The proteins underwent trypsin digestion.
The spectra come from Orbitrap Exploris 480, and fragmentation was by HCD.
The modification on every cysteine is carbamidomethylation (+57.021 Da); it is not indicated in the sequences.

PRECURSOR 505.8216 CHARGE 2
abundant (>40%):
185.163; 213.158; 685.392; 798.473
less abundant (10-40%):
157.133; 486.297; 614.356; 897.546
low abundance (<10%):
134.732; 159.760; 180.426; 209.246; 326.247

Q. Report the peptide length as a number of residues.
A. Residues: 9.

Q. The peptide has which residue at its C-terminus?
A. Arginine (R).

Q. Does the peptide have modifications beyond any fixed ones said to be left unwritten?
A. No, there is none to report.

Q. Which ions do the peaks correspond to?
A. y4 at 486.297 | y5 +Q at 614.356 | y6 +A at 685.392 | y7 +L at 798.473 | y8 +V at 897.546 | b2 +IV at 213.158 | a2 at 185.163

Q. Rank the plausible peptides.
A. IVLAQTPIR
Certainty: near certain